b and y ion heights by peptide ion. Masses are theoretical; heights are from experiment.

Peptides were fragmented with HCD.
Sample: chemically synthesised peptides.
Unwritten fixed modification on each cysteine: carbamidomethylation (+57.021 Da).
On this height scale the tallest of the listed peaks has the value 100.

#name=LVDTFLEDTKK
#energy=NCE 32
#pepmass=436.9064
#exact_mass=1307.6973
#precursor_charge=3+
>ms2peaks
mz 733.409 intens 100 y(6)
mz 620.325 intens 90 y(5)
mz 880.477 intens 58 y(7)
mz 491.282 intens 46 y(4)
mz 376.255 intens 42 y(3)
mz 213.160 intens 28 b(2)
mz 440.742 intens 21 y(7)^2+
mz 275.208 intens 20 y(2)
mz 147.113 intens 17 y(1)
mz 981.525 intens 17 y(8)
mz 548.780 intens 16 y(9)^2+
mz 1096.552 intens 10 y(9)
mz 429.234 intens 9 b(4)
mz 328.187 intens 8 b(3)
mz 598.314 intens 6 y(10)^2+
mz 576.303 intens 5 b(5)
mz 367.208 intens 5 y(6)^2+
mz 188.631 intens 4 y(3)^2+
mz 689.387 intens 1 b(6)
mz 246.145 intens 1 y(4)^2+

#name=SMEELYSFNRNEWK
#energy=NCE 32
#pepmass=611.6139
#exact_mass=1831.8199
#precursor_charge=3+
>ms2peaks
mz 807.881 intens 100 y(12)^2+
mz 622.296 intens 55 y(9)^2+
mz 1080.522 intens 48 y(8)
mz 219.080 intens 47 b(2)
mz 333.192 intens 46 y(2)
mz 743.360 intens 45 y(11)^2+
mz 678.838 intens 44 y(10)^2+
mz 540.765 intens 34 y(8)^2+
mz 147.113 intens 31 y(1)
mz 1243.585 intens 24 y(9)
mz 993.490 intens 17 y(7)
mz 846.422 intens 14 y(6)
mz 348.122 intens 12 b(3)
mz 873.401 intens 7 y(13)^2+
mz 1356.670 intens 6 y(10)
mz 497.249 intens 6 y(7)^2+
mz 732.379 intens 5 y(5)
mz 477.165 intens 5 b(4)
mz 576.278 intens 5 y(4)
mz 462.235 intens 3 y(3)

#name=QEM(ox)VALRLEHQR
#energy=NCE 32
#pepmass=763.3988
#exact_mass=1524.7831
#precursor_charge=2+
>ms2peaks
mz 175.119 intens 100 y(1)
mz 440.236 intens 86 y(3)
mz 699.370 intens 58 y(11)^2+
mz 634.848 intens 28 y(10)^2+
mz 682.363 intens 26 y(5)
mz 561.331 intens 23 y(9)^2+
mz 1086.561 intens 19 b(9)
mz 569.279 intens 19 y(4)
mz 303.178 intens 16 y(2)
mz 1351.679 intens 14 b(11)
mz 258.108 intens 14 b(2)
mz 511.796 intens 13 y(8)^2+

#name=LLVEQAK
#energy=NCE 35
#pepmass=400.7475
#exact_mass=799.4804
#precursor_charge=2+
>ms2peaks
mz 574.320 intens 100 y(5)
mz 475.251 intens 46 y(4)
mz 218.150 intens 40 y(2)
mz 687.404 intens 34 y(6)
mz 346.208 intens 30 y(3)
mz 227.175 intens 29 b(2)
mz 147.113 intens 17 y(1)
mz 287.663 intens 1 y(5)^2+

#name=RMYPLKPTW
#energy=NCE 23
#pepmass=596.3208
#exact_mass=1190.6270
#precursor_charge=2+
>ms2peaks
mz 789.444 intens 100 b(6)
mz 403.198 intens 78 y(3)
mz 494.276 intens 39 b(8)^2+
mz 205.097 intens 18 y(1)
mz 443.752 intens 11 b(7)^2+
mz 661.349 intens 11 b(5)
mz 451.212 intens 9 b(3)
mz 531.293 intens 6 y(4)
mz 306.145 intens 6 y(2)
mz 741.429 intens 4 y(6)

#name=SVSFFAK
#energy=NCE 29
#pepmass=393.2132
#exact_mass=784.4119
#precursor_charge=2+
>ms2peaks
mz 599.319 intens 100 y(5)
mz 218.150 intens 36 y(2)
mz 365.218 intens 35 y(3)
mz 187.108 intens 28 b(2)
mz 147.113 intens 19 y(1)
mz 512.287 intens 10 y(4)
mz 698.387 intens 3 y(6)
mz 274.140 intens 1 b(3)
mz 300.163 intens 1 y(5)^2+

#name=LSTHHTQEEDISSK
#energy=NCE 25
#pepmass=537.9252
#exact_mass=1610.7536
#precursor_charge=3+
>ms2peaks
mz 532.244 intens 100 b(9)^2+
mz 749.842 intens 77 y(13)^2+
mz 706.326 intens 51 y(12)^2+
mz 589.757 intens 27 b(10)^2+
mz 201.123 intens 15 b(2)
mz 655.802 intens 14 y(11)^2+
mz 807.373 intens 13 y(7)
mz 434.261 intens 11 y(4)
mz 403.201 intens 11 b(7)^2+
mz 678.330 intens 9 y(6)
mz 587.273 intens 9 y(10)^2+
mz 467.723 intens 9 b(8)^2+
mz 468.219 intens 9 y(8)^2+
mz 518.743 intens 8 y(9)^2+
mz 549.288 intens 6 y(5)
mz 321.177 intens 6 y(3)
mz 576.289 intens 5 b(5)
mz 147.113 intens 5 y(1)
mz 689.815 intens 5 b(12)^2+
mz 733.331 intens 4 b(13)^2+
mz 646.299 intens 4 b(11)^2+
mz 234.145 intens 3 y(2)
mz 1173.538 intens 3 y(10)

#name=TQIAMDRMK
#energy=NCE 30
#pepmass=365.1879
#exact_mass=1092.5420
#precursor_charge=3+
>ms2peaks
mz 751.359 intens 100 y(6)
mz 680.322 intens 69 y(5)
mz 549.281 intens 46 y(4)
mz 376.183 intens 35 y(6)^2+
mz 230.114 intens 32 b(2)
mz 434.254 intens 24 y(3)
mz 340.665 intens 20 y(5)^2+
mz 147.113 intens 12 y(1)
mz 432.725 intens 6 y(7)^2+
mz 217.631 intens 4 y(3)^2+
mz 275.144 intens 3 y(4)^2+
mz 278.153 intens 2 y(2)
mz 864.443 intens 2 y(7)
mz 343.198 intens 1 b(3)

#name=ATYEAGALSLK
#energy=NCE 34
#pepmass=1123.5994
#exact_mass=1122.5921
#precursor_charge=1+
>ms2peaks
mz 460.313 intens 100 y(4)
mz 664.294 intens 90 b(7)
mz 588.372 intens 86 y(6)
mz 347.229 intens 83 y(3)
mz 659.409 intens 79 y(7)
mz 593.257 intens 62 b(6)
mz 465.198 intens 52 b(4)
mz 531.350 intens 39 y(5)
mz 951.515 intens 39 y(9)
mz 147.113 intens 32 y(1)
mz 788.451 intens 24 y(8)
mz 260.197 intens 21 y(2)
mz 864.410 intens 18 b(9)
mz 336.155 intens 17 b(3)
mz 777.378 intens 17 b(8)
mz 536.235 intens 13 b(5)

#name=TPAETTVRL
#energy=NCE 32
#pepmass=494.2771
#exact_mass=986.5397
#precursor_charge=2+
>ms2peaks
mz 789.446 intens 100 y(7)
mz 443.753 intens 69 y(8)^2+
mz 718.409 intens 63 y(6)
mz 589.367 intens 45 y(5)
mz 199.108 intens 19 b(2)
mz 886.499 intens 15 y(8)
mz 488.319 intens 12 y(4)
mz 270.145 intens 11 b(3)
mz 399.187 intens 6 b(4)
mz 387.271 intens 5 y(3)
mz 428.730 intens 4 b(8)^2+
mz 288.203 intens 3 y(2)
mz 132.102 intens 2 y(1)
mz 500.235 intens 1 b(5)

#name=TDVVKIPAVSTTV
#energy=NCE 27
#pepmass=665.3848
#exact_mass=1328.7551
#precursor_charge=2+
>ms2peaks
mz 219.134 intens 100 y(2)
mz 656.398 intens 65 b(6)
mz 923.556 intens 54 b(9)
mz 316.150 intens 47 b(3)
mz 462.282 intens 44 b(9)^2+
mz 674.372 intens 30 y(7)
mz 217.082 intens 30 b(2)
mz 415.219 intens 25 b(4)
mz 824.488 intens 22 b(8)
mz 1010.588 intens 18 b(10)
mz 1111.636 intens 14 b(11)
mz 407.214 intens 14 y(4)
mz 320.182 intens 14 y(3)
mz 505.798 intens 13 b(10)^2+
mz 915.551 intens 12 y(9)
mz 543.314 intens 11 b(5)
mz 1014.619 intens 9 y(10)
mz 787.456 intens 7 y(8)
mz 412.747 intens 5 b(8)^2+
mz 118.086 intens 4 y(1)
mz 1113.688 intens 4 y(11)
mz 753.451 intens 3 b(7)
mz 556.322 intens 2 b(11)^2+
mz 377.229 intens 1 b(7)^2+
mz 577.319 intens 1 y(6)
mz 1212.683 intens 1 b(12)
mz 606.845 intens 1 b(12)^2+

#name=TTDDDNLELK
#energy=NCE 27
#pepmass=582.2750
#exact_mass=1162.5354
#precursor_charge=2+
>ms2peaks
mz 961.447 intens 100 y(8)
mz 203.103 intens 56 b(2)
mz 846.420 intens 25 y(7)
mz 260.197 intens 17 y(2)
mz 531.751 intens 16 y(9)^2+
mz 731.393 intens 13 y(6)
mz 147.113 intens 12 y(1)
mz 1062.495 intens 12 y(9)
mz 389.239 intens 9 y(3)
mz 616.366 intens 7 y(5)
mz 502.324 intens 5 y(4)
mz 318.130 intens 3 b(3)
mz 433.157 intens 2 b(4)
mz 481.227 intens 2 y(8)^2+

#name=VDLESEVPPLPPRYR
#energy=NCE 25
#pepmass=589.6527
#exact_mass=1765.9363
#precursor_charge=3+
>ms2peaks
mz 655.864 intens 100 y(11)^2+
mz 720.386 intens 54 y(12)^2+
mz 498.293 intens 52 y(8)^2+
mz 776.928 intens 33 y(13)^2+
mz 834.441 intens 22 y(14)^2+
mz 547.827 intens 20 y(9)^2+
mz 612.348 intens 17 y(10)^2+
mz 215.103 intens 15 b(2)
mz 328.187 intens 10 b(3)
mz 457.229 intens 7 b(4)
mz 673.304 intens 4 b(6)
mz 344.698 intens 3 y(5)^2+
mz 688.389 intens 2 y(5)
mz 772.372 intens 2 b(7)
mz 449.767 intens 2 y(7)^2+
mz 544.261 intens 1 b(5)
mz 175.119 intens 1 y(1)
mz 898.526 intens 1 y(7)
mz 995.578 intens 1 y(8)
mz 401.240 intens 1 y(6)^2+
mz 591.336 intens 1 y(4)

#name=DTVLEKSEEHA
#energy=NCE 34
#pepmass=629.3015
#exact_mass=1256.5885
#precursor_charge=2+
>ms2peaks
mz 829.369 intens 100 y(7)
mz 942.453 intens 100 y(8)
mz 217.082 intens 88 b(2)
mz 227.114 intens 83 y(2)
mz 700.326 intens 74 y(6)
mz 572.231 intens 69 y(5)
mz 316.150 intens 66 b(3)
mz 471.730 intens 43 y(8)^2+
mz 356.156 intens 33 y(3)
mz 521.264 intens 31 y(9)^2+
mz 1031.489 intens 23 b(9)
mz 429.234 intens 22 b(4)
mz 584.778 intens 22 b(10)^2+
mz 1041.521 intens 17 y(9)
mz 571.788 intens 12 y(10)^2+
mz 558.277 intens 11 b(5)
mz 485.199 intens 10 y(4)
mz 415.188 intens 9 y(7)^2+
mz 902.447 intens 8 b(8)
mz 686.372 intens 7 b(6)
mz 350.667 intens 7 y(6)^2+
mz 773.404 intens 7 b(7)